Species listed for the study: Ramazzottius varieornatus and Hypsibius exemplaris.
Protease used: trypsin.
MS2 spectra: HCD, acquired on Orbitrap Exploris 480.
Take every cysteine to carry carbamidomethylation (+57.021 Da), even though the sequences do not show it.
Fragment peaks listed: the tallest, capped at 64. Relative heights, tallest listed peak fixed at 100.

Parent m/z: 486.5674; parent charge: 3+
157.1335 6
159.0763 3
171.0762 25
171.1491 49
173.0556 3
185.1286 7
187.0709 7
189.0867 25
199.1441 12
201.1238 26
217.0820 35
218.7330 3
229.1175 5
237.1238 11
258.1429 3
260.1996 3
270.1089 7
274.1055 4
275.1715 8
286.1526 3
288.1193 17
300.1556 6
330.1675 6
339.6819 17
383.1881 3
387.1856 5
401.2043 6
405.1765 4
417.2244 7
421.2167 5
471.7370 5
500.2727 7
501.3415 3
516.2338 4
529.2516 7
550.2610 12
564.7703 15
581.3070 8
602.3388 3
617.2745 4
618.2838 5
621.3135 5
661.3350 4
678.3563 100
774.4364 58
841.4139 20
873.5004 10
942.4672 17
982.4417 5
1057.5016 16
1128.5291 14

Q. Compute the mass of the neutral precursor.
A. A neutral mass of 1456.680 Da follows from (m/z − 1.00728) × 3.

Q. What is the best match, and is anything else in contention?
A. TDIADTYPYRN[+0.9840]K (confidence 95%)

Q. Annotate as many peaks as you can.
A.
* 157.1335 = int IA-CO
* 159.0763 = int AD-CO
* 185.1286 = int IA
* 187.0709 = int AD
* 189.0867 = a2+
* 201.1238 = int DI-CO
* 217.0820 = b2+
* 229.1175 = int DI
* 270.1089 = int ADT-H2O
* 288.1193 = int ADT
* 300.1556 = int DIA
* 330.1675 = b3+
* 339.6819 = y5++
* 383.1881 = b4-H2O+
* 401.2043 = b4+
* 417.2244 = int PYR
* 421.2167 = y6++
* 471.7370 = y7++
* 516.2338 = b5+
* 529.2516 = y8++
* 564.7703 = y9++
* 581.3070 = y4+
* 617.2745 = b6+
* 621.3135 = y10++
* 661.3350 = y5-NH3+
* 678.3563 = y5+
* 841.4139 = y6+
* 942.4672 = y7+
* 1057.5016 = y8+
* 1128.5291 = y9+

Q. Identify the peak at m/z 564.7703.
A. Peak m/z 564.7703 -> y9++: the last 9 residues (ADTYPYRNK), charge 2+.

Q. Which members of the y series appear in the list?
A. y4, y5, y6, y7, y8, y9 and y10.